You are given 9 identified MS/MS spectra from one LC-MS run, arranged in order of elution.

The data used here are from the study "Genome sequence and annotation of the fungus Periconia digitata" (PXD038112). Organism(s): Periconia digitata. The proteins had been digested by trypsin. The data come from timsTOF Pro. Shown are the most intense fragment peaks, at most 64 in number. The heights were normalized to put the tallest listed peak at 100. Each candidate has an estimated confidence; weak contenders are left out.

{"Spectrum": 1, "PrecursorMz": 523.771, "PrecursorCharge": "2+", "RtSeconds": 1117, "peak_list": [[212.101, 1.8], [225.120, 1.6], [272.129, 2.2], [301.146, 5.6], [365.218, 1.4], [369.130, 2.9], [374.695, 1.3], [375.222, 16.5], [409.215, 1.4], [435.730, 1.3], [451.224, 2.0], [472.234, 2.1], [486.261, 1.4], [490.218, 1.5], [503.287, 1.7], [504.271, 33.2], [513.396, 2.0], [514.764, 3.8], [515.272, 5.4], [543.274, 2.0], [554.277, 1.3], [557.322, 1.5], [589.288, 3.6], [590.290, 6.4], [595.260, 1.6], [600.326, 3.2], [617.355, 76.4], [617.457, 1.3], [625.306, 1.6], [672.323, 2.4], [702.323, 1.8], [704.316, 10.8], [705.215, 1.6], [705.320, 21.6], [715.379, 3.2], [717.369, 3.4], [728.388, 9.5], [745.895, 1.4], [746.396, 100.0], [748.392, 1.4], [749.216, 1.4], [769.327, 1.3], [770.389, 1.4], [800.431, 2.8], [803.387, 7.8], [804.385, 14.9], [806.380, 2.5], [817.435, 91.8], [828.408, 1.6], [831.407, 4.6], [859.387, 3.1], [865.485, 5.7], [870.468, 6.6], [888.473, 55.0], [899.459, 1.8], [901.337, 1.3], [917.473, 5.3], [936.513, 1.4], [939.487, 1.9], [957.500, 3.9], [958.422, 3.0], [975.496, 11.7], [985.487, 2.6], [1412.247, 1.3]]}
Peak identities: 212.10 = b3-H2O; 301.15 = b4; 409.22 = y7++; 435.73 = y8-H2O++; 486.26 = y4-H2O; 504.27 = y4; 514.76 = p-H2O++; 515.27 = p-NH3++; 543.27 = b6; 600.33 = y5-NH3; 617.36 = y5; 672.32 = b7; 728.39 = y6-H2O; 746.40 = y6; 817.44 = y7; 870.47 = y8-H2O; 888.47 = y8; 957.50 = y9-H2O; 975.50 = y9
Proposed sequence: ASAAELESLR (0.99)
Mods: none
Molecular formula: C43H75N13O17
Calculated mass: 1045.5404 Da
Order taken from the database: S8-R10

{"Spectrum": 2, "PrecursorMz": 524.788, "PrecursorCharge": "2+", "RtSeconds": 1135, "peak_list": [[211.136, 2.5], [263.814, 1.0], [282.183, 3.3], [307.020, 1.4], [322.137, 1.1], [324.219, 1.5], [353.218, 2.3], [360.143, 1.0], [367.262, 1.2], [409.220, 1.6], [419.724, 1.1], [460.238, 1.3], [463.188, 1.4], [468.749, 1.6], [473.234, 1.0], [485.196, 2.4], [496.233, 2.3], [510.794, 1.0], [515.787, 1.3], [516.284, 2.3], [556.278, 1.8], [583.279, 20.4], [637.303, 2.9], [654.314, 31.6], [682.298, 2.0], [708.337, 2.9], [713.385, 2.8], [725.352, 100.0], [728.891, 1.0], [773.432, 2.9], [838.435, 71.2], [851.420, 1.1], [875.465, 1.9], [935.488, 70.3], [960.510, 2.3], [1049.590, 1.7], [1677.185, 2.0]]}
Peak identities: 322.14 = int SYA; 353.22 = int PLAA; 409.22 = y3; 419.72 = y8++; 515.79 = p-H2O++; 583.28 = y5; 654.31 = y6; 725.35 = y7; 838.44 = y8; 935.49 = y9
Proposed sequence: LPLAASSYAR (0.99)
Mods: none
Molecular formula: C47H77N13O14
Calculated mass: 1047.5713 Da
Order taken from the database: Y8-R10

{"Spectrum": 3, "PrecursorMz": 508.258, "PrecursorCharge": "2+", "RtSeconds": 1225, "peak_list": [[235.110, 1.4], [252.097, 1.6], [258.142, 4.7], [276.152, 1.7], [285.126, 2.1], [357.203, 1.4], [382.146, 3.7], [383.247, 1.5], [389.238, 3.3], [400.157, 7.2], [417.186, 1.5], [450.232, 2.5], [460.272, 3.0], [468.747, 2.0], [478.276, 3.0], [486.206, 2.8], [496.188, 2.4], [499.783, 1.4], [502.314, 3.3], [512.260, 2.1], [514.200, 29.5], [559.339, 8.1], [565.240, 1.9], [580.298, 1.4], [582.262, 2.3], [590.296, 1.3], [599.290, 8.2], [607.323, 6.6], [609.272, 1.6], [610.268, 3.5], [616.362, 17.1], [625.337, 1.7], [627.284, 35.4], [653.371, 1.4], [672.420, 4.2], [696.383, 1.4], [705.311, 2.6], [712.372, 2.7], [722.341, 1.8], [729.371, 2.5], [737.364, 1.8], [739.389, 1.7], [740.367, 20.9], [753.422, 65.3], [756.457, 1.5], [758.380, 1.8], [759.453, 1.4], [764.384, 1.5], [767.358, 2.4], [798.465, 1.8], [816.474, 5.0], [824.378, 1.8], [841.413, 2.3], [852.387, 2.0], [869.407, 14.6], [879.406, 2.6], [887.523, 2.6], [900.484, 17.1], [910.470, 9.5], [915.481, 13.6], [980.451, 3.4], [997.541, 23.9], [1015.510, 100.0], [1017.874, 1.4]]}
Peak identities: 235.11 = a2; 258.14 = y2-H2O; 276.15 = y2; 382.15 = b3-H2O; 389.24 = y3; 400.16 = b3; 478.28 = int HNIL; 486.21 = a4; 496.19 = b4-H2O; 502.31 = y4; 512.26 = int FHNI; 514.20 = b4; 599.29 = a5; 609.27 = b5-H2O; 616.36 = y5; 627.28 = b5; 712.37 = a6; 740.37 = b6; 753.42 = y6; 841.41 = a7; 852.39 = b7-NH3; 869.41 = b7; 900.48 = y7; 1015.51 = p
Proposed sequence: DFHNILEK (0.99)
Mods: none
Molecular formula: C46H70N12O14
Calculated mass: 1014.5134 Da
Order taken from the database: none

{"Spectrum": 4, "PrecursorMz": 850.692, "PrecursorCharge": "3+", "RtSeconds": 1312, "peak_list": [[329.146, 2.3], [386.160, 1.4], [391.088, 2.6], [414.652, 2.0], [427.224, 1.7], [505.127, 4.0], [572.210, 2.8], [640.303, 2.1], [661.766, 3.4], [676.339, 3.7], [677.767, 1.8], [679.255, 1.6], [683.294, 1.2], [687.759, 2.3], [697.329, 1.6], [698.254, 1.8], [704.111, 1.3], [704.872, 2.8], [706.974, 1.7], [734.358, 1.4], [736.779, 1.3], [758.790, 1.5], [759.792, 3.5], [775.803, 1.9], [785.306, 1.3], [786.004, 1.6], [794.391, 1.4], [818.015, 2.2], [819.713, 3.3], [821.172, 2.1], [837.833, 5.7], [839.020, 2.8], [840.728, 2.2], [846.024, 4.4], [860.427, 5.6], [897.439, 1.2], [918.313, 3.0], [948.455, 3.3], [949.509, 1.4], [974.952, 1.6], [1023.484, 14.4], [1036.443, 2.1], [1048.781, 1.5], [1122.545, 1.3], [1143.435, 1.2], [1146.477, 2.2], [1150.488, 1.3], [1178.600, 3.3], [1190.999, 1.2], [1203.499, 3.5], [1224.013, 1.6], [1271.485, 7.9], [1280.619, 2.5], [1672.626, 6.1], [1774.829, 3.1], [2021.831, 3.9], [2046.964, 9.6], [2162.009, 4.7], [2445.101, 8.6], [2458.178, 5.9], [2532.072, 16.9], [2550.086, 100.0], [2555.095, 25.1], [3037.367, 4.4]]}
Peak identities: 391.09 = b3; 505.13 = b4; 572.21 = b9++; 640.30 = y13++; 677.77 = b12-H2O++; 758.79 = b14++; 860.43 = y8; 918.31 = b7; 974.95 = y19++; 1023.48 = y20++; 1143.44 = b9; 1271.49 = b11; 1672.63 = b16-H2O; 2021.83 = b19; 2550.09 = p
Proposed sequence: DDC(cam)NPC(cam)RPQGATGSSSPSFGPDLK (0.90)
Mods: carbamidomethylation on C3 and carbamidomethylation on C6
Molecular formula: C103H160N32O40S2
Calculated mass: 2549.0911 Da
Order taken from the database: D1-C3, C6-R7, P8-Q9, G10-A11, T12-S14, P17-F19, G20-K24

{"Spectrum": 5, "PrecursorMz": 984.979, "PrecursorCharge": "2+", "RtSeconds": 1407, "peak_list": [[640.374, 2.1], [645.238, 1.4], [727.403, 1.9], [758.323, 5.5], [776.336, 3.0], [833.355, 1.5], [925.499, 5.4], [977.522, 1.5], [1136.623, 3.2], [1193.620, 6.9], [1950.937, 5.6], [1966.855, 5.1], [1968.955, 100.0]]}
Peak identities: 640.37 = y6; 645.24 = b7-H2O; 727.40 = y7; 758.32 = b8-H2O; 776.34 = b8; 833.36 = b9; 925.50 = y9; 1193.62 = y12; 1968.96 = p
Proposed sequence: TDSTNGSIGPNPTSPLASPR (0.90)
Mods: none
Molecular formula: C81H133N25O32
Calculated mass: 1967.9548 Da
Order taken from the database: T1-I8, P10-N11, P12-T13, P15-R20

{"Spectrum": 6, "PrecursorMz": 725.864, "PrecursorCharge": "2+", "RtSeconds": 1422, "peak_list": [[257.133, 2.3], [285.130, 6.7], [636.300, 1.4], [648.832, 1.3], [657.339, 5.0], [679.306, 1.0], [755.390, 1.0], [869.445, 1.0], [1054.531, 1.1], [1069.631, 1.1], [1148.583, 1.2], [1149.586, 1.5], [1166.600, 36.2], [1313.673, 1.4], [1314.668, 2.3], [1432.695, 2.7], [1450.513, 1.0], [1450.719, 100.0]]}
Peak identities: 285.13 = b2; 648.83 = y12-NH3++; 657.34 = y12++; 755.39 = y7; 869.45 = y8; 1054.53 = b10; 1148.58 = y11-H2O; 1149.59 = y11-NH3; 1166.60 = y11; 1313.67 = y12; 1314.67 = y12 isotope
Proposed sequence: HFPSINTGLSYSK (0.90)
Mods: none
Molecular formula: C66H99N17O20
Calculated mass: 1449.7252 Da
Order taken from the database: P3-I5, T7-S10, Y11-K13

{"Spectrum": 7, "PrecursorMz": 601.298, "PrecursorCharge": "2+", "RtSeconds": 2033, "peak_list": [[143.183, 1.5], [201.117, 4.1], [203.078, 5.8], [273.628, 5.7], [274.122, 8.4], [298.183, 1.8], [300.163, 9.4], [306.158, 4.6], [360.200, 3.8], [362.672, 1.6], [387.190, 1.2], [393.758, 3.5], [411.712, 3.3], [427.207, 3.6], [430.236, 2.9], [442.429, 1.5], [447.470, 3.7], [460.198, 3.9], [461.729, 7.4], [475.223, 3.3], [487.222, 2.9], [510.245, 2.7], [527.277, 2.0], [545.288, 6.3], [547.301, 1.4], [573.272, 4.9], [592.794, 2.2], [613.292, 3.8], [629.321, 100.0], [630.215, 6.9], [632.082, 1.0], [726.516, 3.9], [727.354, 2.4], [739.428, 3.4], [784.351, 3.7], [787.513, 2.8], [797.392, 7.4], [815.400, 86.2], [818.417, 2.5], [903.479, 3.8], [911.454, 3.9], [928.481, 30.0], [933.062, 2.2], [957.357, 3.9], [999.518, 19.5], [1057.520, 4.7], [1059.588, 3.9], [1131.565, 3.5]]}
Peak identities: 274.12 = b3; 306.16 = y5-H2O++; 592.79 = p-NH3++; 629.32 = y5; 797.39 = y6-H2O; 815.40 = y6; 911.45 = y7-NH3; 928.48 = y7; 999.52 = y8
Proposed sequence: AMALWPEDLR (0.90)
Mods: none
Molecular formula: C54H84N14O15S
Calculated mass: 1200.5961 Da
Order taken from the database: A1-M2, P6-R10

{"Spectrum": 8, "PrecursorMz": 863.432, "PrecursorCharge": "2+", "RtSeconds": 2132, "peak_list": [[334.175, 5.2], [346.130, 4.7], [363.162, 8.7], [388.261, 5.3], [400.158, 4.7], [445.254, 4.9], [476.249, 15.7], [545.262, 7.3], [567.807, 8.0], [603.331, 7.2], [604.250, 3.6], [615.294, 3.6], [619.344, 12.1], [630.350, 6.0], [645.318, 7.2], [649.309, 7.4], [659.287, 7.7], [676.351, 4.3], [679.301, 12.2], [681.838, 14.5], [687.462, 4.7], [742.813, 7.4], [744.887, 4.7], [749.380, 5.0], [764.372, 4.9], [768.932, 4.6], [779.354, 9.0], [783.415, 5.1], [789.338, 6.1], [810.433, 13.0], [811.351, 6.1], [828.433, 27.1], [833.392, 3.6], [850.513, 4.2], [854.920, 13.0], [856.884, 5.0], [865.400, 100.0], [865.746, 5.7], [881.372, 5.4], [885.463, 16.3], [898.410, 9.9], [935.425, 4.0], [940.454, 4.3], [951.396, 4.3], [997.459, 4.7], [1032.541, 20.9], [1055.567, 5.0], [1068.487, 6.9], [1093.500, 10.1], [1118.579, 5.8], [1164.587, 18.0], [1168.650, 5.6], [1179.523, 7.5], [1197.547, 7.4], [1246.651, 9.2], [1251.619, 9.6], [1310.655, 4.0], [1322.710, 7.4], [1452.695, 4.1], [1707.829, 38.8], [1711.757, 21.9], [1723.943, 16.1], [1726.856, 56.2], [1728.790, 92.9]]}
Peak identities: 363.16 = b3; 476.25 = b4; 545.26 = b5-H2O; 630.35 = y6; 810.43 = y8-H2O; 854.92 = p-NH3++; 881.37 = b8-NH3; 885.46 = y9; 898.41 = b8; 1032.54 = y10; 1452.70 = b14
Proposed sequence: QAYISMFGPTAGDLVR (0.90)
Mods: none
Molecular formula: C77H120N20O23S
Calculated mass: 1724.8556 Da
Order taken from the database: Q1-Y3, S5-M6, P9-T10, A11-L14, V15-R16

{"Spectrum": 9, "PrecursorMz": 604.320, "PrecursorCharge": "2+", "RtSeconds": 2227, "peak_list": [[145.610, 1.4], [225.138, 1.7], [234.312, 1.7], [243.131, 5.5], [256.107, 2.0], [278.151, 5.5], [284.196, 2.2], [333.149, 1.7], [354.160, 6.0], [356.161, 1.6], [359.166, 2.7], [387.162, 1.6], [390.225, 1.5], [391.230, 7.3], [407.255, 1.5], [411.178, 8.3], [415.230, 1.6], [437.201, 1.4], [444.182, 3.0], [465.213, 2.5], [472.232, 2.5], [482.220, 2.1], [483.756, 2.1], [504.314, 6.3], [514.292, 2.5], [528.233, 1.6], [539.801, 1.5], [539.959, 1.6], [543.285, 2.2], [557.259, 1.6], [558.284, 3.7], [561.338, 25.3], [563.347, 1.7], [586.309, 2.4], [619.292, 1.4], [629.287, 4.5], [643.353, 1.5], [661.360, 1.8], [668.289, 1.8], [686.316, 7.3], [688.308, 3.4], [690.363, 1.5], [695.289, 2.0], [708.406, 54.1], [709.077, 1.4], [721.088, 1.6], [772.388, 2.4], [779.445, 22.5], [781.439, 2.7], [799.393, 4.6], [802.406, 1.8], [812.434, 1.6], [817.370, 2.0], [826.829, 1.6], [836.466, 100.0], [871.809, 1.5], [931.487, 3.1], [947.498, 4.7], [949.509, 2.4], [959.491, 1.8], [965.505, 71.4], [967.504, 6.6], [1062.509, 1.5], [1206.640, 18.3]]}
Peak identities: 243.13 = b2; 278.15 = y2; 284.20 = int GLL; 354.16 = b3-H2O; 390.23 = y7++; 391.23 = y3; 411.18 = b4-H2O; 482.22 = b5-H2O; 504.31 = y4; 539.80 = y10++; 561.34 = y5; 629.29 = b6-H2O; 686.32 = b7-H2O; 708.41 = y6; 779.45 = y7; 799.39 = b8-H2O; 836.47 = y8; 947.50 = y9-H2O; 965.51 = y9
Proposed sequence: ELEGAFGLLMK (0.99)
Mods: none
Molecular formula: C55H90N12O16S
Calculated mass: 1206.6318 Da
Order taken from the database: M10-K11